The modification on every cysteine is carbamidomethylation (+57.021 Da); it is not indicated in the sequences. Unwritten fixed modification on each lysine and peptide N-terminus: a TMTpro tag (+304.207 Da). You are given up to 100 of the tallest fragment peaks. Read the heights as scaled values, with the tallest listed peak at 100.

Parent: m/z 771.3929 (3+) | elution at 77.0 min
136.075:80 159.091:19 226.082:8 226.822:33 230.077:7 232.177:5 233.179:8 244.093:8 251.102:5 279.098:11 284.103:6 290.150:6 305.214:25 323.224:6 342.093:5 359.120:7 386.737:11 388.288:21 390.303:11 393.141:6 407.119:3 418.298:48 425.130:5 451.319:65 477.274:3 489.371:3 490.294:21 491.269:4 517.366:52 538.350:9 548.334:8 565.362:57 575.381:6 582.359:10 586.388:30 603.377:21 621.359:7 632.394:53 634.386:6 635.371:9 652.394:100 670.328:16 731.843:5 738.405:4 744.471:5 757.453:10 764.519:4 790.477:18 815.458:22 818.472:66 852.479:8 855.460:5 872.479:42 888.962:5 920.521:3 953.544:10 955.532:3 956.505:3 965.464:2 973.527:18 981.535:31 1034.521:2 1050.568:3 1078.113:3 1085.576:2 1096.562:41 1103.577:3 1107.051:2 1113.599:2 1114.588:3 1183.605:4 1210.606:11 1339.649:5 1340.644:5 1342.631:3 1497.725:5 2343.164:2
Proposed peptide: LVS(+27.99)WYDNETGYSNK
Confidence in the match: fairly high, 90%
PTMs: formylation on S3; Theoretical neutral mass: 2311.1618 Da; Error: -2.1 ppm; Matched intensity: 73%; Precursor neutral mass: 2311.157 Da; Order not shown by the fragments: none
Labelled peaks: 652.394 -> y3, 136.075 -> imm. Y, 818.472 -> b4, 451.319 -> y1, 565.362 -> y2, 632.394 -> b3, 517.366 -> b2, 418.298 -> b1, 872.479 -> y5, 1096.562 -> b6, 981.535 -> b5, 305.214 -> intact tag, 815.458 -> y4, 159.091 -> imm. W, 973.527 -> y6, 790.477 -> a4, 279.098 -> int(YD), 1210.606 -> b7, 390.303 -> a1, 953.544 -> a5, 635.371 -> y3-17, 548.334 -> y2-17, 226.082 -> int(NE-18), 244.093 -> int(NE), 230.077 -> int(DN), 359.120 -> int(DNE), 393.141 -> int(YDN), 634.386 -> y3-18, 1340.644 -> b8+i, 1339.649 -> b8, 1497.725 -> b10, 251.102 -> int(YS), 855.460 -> y5-17, 956.505 -> y6-17, 489.371 -> a2

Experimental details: Proteins were digested with trypsin. MS used: Orbitrap Fusion Lumos.